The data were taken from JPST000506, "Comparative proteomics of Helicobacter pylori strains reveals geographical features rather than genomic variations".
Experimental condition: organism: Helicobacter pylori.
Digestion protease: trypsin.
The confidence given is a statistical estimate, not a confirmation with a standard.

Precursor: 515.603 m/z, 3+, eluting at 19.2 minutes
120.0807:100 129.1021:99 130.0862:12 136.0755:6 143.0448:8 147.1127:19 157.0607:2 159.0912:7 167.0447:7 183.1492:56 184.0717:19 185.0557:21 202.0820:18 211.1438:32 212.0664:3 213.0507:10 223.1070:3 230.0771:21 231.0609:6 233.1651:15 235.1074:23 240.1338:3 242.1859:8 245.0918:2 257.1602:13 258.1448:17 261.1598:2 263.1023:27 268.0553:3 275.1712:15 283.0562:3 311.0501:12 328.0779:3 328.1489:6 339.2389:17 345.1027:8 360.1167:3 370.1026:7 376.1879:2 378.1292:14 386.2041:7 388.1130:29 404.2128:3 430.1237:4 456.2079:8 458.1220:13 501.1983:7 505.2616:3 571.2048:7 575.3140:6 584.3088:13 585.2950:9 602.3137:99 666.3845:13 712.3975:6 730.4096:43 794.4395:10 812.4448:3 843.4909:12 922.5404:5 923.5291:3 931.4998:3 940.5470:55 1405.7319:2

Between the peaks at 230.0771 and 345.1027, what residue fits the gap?
The two peaks differ by 115.0256; this matches aspartate (D), residue mass 115.0269.

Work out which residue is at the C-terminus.
K, lysine.

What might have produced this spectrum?
NDDFLPIKPTEQK - firm, 99%

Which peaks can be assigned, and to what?
120.0807 F immonium; 129.1021 y1-H2O+; 130.0862 y1-NH3+; 147.1127 y1+; 183.1492 internal LP-CO; 202.0820 a2+; 211.1438 internal LP; 212.0664 b2-H2O+; 213.0507 b2-NH3+; 230.0771 b2+; 231.0609 internal DD; 233.1651 internal FL-CO; 235.1074 internal DF-CO; 242.1859 internal IK; 257.1602 y2-H2O+; 258.1448 y2-NH3+; 261.1598 internal FL; 263.1023 internal DF; 275.1712 y2+; 328.0779 b3-NH3+; 328.1489 internal PTE; 339.2389 internal PIK; 345.1027 b3+; 376.1879 internal DFL; 378.1292 internal DDF; 386.2041 y3-H2O+; 404.2128 y3+; 456.2079 internal PTEQ; 505.2616 y4+; 584.3088 y5-H2O+; 602.3137 y5+; 666.3845 internal PIKPTE; 712.3975 y6-H2O+; 730.4096 y6+; 843.4909 y7+; 922.5404 y8-H2O+; 940.5470 y8+

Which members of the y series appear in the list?
y1, y2, y3, y4, y5, y6, y7 and y8.